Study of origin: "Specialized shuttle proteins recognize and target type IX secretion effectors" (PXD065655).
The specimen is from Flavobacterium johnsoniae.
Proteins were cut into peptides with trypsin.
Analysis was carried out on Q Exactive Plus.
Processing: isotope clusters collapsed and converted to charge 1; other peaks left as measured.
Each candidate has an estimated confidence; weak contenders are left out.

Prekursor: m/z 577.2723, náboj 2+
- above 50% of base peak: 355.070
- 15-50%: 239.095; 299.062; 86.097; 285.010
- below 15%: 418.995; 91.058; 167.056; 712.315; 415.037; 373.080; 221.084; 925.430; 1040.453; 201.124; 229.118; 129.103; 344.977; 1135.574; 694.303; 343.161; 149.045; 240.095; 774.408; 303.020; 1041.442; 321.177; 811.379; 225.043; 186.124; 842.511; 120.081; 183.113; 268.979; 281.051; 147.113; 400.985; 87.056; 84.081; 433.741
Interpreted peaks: 147.113 -> y1 +K; 321.177 -> y3 +SS; 712.315 -> y6 +S(fo)FE; 811.379 -> y7 +V; 925.430 -> y8 +N; 1040.453 -> y9 +D; 229.118 -> b2 +ID; 343.161 -> b3 +N; 129.103 -> y1-H2O; 694.303 -> y6-H2O; 201.124 -> a2; 84.081 -> Imm-K-NH3; 86.097 -> Imm-L/I; 87.056 -> Imm-N; 120.081 -> Imm-F
Peptide: IDNVS(fo)FESSK
ID confidence: 65%
Observed mass: 1152.530 Da